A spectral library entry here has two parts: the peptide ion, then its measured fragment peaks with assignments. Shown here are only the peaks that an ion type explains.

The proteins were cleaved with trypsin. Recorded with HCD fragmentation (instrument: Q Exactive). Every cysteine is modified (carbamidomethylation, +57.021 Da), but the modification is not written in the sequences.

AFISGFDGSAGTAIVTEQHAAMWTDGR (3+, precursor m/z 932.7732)
110.072 7 H immonium
120.081 56 F immonium
173.129 9 int(IS-CO)
175.119 5 y1
191.118 47 a2
201.124 20 int(IS)
219.113 100 b2
232.141 48 y2
240.135 6 int(ISG-H2O)
258.145 3 int(ISG)
292.131 3 int(SGF)
332.198 19 b3
347.169 3 y3
401.220 3 b4-H2O
405.216 4 int(FISG)
407.157 12 int(SGFD)
419.230 11 b4
448.213 11 y4
476.254 7 b5
623.325 3 b6
634.294 22 y5
701.812 7 y12^2+
751.348 10 y13^2+
765.338 14 y6
807.900 8 y14^2+
808.405 11 y14^2+ iso1
836.374 19 y7
843.410 11 y15^2+
893.931 7 y16^2+
907.410 23 y8
922.444 26 y17^2+
957.961 24 y18^2+
992.483 3 y19-H2O^2+
1001.484 12 y19^2+
1021.482 8 y20-NH3^2+
1029.992 33 y20^2+
1044.468 18 y9
1078.509 12 y21-H2O^2+
1078.996 6 y21-NH3^2+
1087.503 39 y21^2+
1161.039 15 y22^2+
1172.525 18 y10
1180.539 7 y23-H2O^2+
1189.553 22 y23^2+
1224.052 7 y24-H2O^2+
1233.072 42 y24^2+
1289.611 3 y25^2+
1301.574 13 y11
1402.623 35 y12
1501.691 26 y13
1614.779 16 y14
1685.797 7 y15
1843.859 5 y17
Posterior probability: 0.99

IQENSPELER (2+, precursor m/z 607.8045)
101.071 3 Q immonium
175.119 11 y1
214.155 3 a2
225.124 15 b2-NH3
227.101 1 int(PE)
230.115 2 int(QE-CO)
240.099 1 int(QE-H2O)
242.150 37 b2
258.110 7 int(QE)
304.162 6 y2
322.175 3 y5^2+
371.195 5 b3
414.202 2 y7-NH3^2+
417.246 7 y3
528.273 1 y4-H2O
542.258 24 y9-H2O^2+
546.292 3 y4
551.261 2 y9^2+
643.342 40 y5
730.374 19 y6
827.387 3 y7-NH3
844.418 36 y7
955.451 10 y8-H2O
956.440 10 y8-NH3
973.460 100 y8
1084.494 19 y9-NH3
1101.523 8 y9
Posterior probability: 0.99

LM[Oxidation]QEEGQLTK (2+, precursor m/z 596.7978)
101.071 12 Q immonium
101.108 3 K immonium
102.055 5 E immonium
129.103 25 y1-H2O
130.087 12 y1-NH3
147.113 33 y1
197.129 33 b2-CH4SO
230.149 6 y2-H2O
248.161 37 y2
261.127 44 b2
315.131 8 int(EGQ)
325.187 14 b3-CH4SO
329.184 6 y6-H2O^2+
343.235 6 y3-H2O
361.245 19 y3
387.150 4 int(QEE)
389.186 10 b3
444.171 8 int(QEEG)
457.733 10 y8-H2O^2+
508.258 18 y9-CH4SO^2+
531.745 12 y9-NH3^2+
540.256 24 y9^2+
546.325 35 y5
564.799 45 p-CH4SO^2+
588.286 13 p-NH3^2+
657.351 7 y6-H2O
675.370 38 y6
768.353 8 b7-CH4SO
786.395 10 y7-H2O
804.410 55 y7
914.458 29 y8-H2O
915.444 78 y8-NH3
932.469 100 y8
1015.507 7 y9-CH4SO
1079.506 9 y9
Posterior probability: 0.99

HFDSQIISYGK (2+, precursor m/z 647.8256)
101.071 2 Q immonium
110.072 100 H immonium
120.081 12 F immonium
129.103 19 y1-H2O
130.087 11 y1-NH3
136.076 23 Y immonium
147.113 20 y1
183.113 2 int(IS-H2O)
186.124 8 y2-H2O
187.107 3 y2-NH3
201.123 2 int(IS)
204.135 37 y2
216.098 2 int(SQ)
257.140 33 a2
285.135 38 b2
308.127 2 b5^2+
331.122 2 int(DSQ)
364.673 3 b6^2+
367.199 20 y3
382.150 7 b3-H2O
400.161 6 b3
421.211 5 b7^2+
444.207 8 int(DSQI)
454.230 38 y4
455.724 2 b8-H2O^2+
464.729 2 b8^2+
478.196 2 int(FDSQ)
567.314 13 y5
597.237 7 b5-H2O
598.232 3 b5-NH3
615.252 17 b5
638.816 6 p-H2O^2+
680.397 5 y6
700.342 7 a6
710.318 2 b6-H2O
728.338 27 b6
841.417 13 b7
895.483 9 y8
910.438 11 b8-H2O
928.453 8 b8
1010.515 27 y9
1073.501 3 b9-H2O
1091.525 2 b9
1148.550 2 b10
1157.588 25 y10
Posterior probability: 0.99

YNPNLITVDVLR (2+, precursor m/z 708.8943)
136.076 81 Y immonium
158.093 4 y1-NH3
173.129 43 int(TV-CO)
175.119 38 y1
183.114 4 int(TV-H2O)
184.108 9 int(NP-CO)
197.129 3 int(IT-H2O)
200.140 4 int(NL-CO)
201.124 22 int(TV)
212.103 70 int(NP)
215.140 11 int(IT)
228.134 5 int(NL)
250.121 4 a2
261.088 13 b2-NH3
278.114 23 b2
288.206 7 y2
325.188 51 int(PNL)
343.200 4 y6-NH3^2+
387.272 20 y3
438.273 10 int(PNLI)
472.182 4 b4-NH3
502.303 15 y4
570.344 34 y10^2+
585.267 4 b5-NH3
601.373 20 y5
702.416 100 y6
815.500 79 y7
928.586 43 y8
1042.630 28 y9
1122.651 4 y10-NH3
1139.682 71 y10
Posterior probability: 0.99